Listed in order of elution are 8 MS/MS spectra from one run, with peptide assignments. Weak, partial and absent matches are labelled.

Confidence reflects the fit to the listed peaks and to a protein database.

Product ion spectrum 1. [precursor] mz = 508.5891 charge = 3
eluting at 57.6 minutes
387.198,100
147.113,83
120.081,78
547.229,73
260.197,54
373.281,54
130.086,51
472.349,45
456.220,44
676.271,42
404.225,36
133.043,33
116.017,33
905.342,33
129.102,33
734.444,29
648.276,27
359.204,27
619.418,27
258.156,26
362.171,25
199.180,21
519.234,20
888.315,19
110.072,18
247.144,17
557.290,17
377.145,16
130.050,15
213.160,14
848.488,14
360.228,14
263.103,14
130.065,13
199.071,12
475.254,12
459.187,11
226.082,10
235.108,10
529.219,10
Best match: no peptide assigned

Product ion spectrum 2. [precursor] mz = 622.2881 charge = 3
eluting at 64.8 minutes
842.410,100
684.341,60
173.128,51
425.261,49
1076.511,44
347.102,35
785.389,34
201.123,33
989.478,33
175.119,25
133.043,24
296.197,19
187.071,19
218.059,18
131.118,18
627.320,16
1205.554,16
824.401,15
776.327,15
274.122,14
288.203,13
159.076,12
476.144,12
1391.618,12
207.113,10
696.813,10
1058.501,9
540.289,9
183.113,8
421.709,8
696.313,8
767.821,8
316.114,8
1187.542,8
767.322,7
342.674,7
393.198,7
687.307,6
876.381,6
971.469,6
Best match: none found

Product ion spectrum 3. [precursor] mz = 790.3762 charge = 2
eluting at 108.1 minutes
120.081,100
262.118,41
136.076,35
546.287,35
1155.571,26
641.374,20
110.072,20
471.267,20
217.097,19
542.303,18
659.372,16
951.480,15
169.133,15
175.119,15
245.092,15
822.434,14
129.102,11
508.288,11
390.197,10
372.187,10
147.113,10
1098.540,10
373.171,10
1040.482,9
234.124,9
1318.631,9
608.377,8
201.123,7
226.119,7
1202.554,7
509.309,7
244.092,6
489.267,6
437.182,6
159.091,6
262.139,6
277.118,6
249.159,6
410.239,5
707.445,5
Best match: no reliable match

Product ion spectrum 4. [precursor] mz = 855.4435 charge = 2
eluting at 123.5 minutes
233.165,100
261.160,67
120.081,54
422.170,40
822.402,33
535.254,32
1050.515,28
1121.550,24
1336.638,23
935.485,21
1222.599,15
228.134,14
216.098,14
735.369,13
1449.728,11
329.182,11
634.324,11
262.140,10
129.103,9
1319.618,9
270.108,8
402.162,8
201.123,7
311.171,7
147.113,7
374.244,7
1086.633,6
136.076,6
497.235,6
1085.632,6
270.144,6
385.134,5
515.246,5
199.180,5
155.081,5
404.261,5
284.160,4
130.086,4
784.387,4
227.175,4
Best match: no reliable match

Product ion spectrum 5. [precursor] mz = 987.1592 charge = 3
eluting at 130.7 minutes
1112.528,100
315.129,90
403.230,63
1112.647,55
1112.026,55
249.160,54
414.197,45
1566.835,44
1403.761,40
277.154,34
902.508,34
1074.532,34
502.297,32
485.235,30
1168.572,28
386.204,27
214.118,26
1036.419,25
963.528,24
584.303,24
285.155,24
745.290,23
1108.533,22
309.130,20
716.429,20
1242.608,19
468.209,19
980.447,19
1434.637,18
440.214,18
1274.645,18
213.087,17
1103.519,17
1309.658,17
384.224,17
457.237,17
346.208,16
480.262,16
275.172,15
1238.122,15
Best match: no peptide assigned

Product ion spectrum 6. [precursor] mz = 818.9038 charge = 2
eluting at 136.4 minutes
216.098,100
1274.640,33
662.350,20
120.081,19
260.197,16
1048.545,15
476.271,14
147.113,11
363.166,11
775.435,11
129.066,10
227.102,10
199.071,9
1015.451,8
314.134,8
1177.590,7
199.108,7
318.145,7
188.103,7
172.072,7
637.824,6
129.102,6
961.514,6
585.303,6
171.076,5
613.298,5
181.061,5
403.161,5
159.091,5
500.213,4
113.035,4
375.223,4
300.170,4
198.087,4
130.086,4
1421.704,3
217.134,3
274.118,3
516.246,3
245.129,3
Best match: GASFSKDAPAELGVC(cam)K
Probability: 0.50
Other candidates: none in contention
Labelled peaks:
  120.081 F immonium
  129.066 b2
  129.102 y1-H2O
  130.086 y1-NH3
  147.113 y1
  188.103 a3
  198.087 b3-H2O
  216.098 b3
  363.166 b4
  585.303 y11-H2O++
  637.824 y12++
  1274.640 y12
  1421.704 y13

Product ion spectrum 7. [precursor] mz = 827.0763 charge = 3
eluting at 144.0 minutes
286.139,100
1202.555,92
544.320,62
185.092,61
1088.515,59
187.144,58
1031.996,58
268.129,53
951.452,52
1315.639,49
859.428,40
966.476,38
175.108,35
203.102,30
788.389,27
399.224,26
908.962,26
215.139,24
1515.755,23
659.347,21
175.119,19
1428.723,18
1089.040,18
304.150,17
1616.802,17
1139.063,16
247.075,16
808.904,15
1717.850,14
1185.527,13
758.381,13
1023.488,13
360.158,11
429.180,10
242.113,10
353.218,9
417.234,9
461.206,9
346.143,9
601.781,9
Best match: no reliable match

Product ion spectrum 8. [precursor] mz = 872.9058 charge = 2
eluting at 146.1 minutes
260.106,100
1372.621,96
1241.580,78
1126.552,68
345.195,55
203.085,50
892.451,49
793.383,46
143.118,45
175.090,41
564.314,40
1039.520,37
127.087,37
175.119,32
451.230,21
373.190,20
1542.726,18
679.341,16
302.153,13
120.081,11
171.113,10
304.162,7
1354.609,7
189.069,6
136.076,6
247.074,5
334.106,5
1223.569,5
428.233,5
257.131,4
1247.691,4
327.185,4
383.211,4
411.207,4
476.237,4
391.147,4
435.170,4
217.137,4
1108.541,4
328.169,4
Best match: no reliable match

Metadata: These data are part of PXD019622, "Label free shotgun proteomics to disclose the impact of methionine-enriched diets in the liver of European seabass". Biological source: Dicentrarchus labrax. Conditions of this sample: material: liver; time: 85 days of feeding. The digesting enzyme was trypsin. The peptides were measured on Q Exactive.